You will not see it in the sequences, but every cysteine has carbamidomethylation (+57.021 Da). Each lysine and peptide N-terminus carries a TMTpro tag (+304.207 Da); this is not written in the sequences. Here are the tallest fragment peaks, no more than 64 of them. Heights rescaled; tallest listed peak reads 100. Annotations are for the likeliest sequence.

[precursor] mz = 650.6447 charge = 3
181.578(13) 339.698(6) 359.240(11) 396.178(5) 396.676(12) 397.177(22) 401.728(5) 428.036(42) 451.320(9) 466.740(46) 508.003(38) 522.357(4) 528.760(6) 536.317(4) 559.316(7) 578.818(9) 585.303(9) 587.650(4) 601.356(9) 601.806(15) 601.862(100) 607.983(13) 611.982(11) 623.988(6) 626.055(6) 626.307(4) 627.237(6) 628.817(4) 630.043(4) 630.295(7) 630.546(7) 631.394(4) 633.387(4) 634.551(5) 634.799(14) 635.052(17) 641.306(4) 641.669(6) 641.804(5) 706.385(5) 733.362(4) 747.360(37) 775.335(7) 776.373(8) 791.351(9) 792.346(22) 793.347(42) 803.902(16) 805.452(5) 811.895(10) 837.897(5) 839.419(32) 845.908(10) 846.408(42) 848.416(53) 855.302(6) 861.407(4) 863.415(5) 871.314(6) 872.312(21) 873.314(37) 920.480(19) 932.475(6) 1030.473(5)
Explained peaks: 359.240 y3 | 776.373 y6 | 932.475 y7 | 466.740 y7++ | 1030.473 y8-NH3 | 559.316 b4-H3PO4 | 706.385 b5-H3PO4 | 805.452 b6-H3PO4 | 920.480 b7-H3PO4 | 747.360 b11-H3PO4++ | 803.902 b12-H3PO4++ | 839.419 b13-H3PO4++
Call: GAGS(+79.97)FVDRCQELAR (99%)
PTMs: phosphorylation on S4
Theoretical neutral mass: 1948.9151 Da
Precursor error: -1.5 ppm
Matched intensity: 21%
Bond coverage: 3 of 13
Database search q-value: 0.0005
Organism: Mus musculus
Order not shown by the fragments: G1-D7, C9-E11, L12-R14

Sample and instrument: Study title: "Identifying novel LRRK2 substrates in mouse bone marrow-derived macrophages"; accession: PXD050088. Sampled organism(s): Mus musculus. Experimental condition: material: bone marrow-derived macrophages. Protease: trypsin. Data were collected with CID fragmentation on Orbitrap Eclipse.